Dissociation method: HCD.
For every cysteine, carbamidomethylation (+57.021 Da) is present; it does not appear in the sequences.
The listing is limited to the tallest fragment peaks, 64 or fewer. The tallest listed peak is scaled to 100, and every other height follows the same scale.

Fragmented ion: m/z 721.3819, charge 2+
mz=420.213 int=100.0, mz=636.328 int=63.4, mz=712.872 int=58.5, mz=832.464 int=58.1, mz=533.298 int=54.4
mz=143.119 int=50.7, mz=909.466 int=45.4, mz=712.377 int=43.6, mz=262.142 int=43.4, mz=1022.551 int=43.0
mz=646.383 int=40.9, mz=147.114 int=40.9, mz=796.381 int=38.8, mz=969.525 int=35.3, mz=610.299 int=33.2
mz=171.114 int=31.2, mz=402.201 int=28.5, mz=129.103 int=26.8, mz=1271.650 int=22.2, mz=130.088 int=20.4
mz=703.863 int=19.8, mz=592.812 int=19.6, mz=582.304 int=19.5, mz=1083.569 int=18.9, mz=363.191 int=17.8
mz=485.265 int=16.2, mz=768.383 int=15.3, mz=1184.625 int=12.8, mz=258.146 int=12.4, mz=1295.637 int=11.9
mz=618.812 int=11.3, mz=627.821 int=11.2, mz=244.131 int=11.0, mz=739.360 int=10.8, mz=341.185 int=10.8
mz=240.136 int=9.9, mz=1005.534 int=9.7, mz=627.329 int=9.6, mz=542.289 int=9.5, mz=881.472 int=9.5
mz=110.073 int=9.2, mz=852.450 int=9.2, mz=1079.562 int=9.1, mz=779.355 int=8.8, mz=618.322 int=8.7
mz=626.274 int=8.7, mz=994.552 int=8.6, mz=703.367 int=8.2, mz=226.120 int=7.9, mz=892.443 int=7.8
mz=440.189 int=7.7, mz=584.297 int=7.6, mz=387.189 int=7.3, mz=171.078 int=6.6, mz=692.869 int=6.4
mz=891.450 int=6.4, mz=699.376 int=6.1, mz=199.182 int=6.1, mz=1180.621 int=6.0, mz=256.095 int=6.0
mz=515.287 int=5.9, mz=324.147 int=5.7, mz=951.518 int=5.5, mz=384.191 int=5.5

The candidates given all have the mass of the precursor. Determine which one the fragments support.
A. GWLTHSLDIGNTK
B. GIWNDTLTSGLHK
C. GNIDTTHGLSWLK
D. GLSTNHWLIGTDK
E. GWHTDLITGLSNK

D
b and y ions with a match: 3 for A, 6 for B, 5 for C, 23 for D and 3 for E.

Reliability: 99%
Explained peaks: 110.073 is imm(H), 129.103 is y1-H2O, 130.088 is y1-NH3, 143.119 is a2, 147.114 is y1, 171.114 is b2, 240.136 is b3-H2O, 244.131 is y2-H2O, 258.146 is b3, 262.142 is y2, 324.147 is HW internal, 341.185 is b4-H2O, 363.191 is y3, 387.189 is IGTD internal, 402.201 is y4-H2O, 420.213 is y4, 440.189 is STNH internal, 485.265 is y8^2+, 515.287 is y5-H2O, 533.298 is y5, 542.289 is y9^2+, 582.304 is b11-NH3^2+, 584.297 is y10-NH3^2+, 592.812 is y10^2+, 610.299 is b6, 627.329 is y11-H2O^2+, 627.821 is y11-NH3^2+, 636.328 is y11^2+, 646.383 is y6, 692.869 is y12^2+, 712.377 is precursor-H2O^2+, 712.872 is precursor-NH3^2+, 768.383 is a7, 779.355 is b7-NH3, 796.381 is b7, 832.464 is y7, 881.472 is a8, 891.450 is b8-H2O, 892.443 is b8-NH3, 909.466 is b8, 951.518 is y8-H2O, 969.525 is y8, 994.552 is a9, 1022.551 is b9, 1083.569 is y9, 1180.621 is b11, 1184.625 is y10, 1271.650 is y11